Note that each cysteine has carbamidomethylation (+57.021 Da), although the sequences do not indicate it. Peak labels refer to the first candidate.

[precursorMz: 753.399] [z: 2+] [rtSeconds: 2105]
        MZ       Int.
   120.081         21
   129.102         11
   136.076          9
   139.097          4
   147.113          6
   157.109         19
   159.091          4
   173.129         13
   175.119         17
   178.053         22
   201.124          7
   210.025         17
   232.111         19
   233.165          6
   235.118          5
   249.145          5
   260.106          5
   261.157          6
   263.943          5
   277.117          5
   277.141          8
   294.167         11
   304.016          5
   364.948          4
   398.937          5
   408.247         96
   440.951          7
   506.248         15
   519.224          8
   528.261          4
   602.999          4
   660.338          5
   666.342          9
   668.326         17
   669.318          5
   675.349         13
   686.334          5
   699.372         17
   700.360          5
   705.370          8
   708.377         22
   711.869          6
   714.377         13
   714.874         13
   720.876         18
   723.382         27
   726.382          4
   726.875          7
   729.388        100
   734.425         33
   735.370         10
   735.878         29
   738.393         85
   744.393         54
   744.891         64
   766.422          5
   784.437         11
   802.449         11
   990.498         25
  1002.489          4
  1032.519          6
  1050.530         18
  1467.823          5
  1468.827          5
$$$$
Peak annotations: no ion series assigned
Possible sequences: unidentified

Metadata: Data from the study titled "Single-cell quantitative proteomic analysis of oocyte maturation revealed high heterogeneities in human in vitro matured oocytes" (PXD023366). This one is from Homo sapiens. Single oocytes lysed in RapiGest, reduced with DTT, alkylated with iodoacetamide, digested with trypsin, desalted on StageTips; label-free LC-MS/MS on a Q Exactive HF. The sample: material: oocyte (single cell); time: metaphase II; treatment: in vitro maturation. The sample was digested using trypsin. Fragmentation by HCD; spectra measured on Q Exactive HF.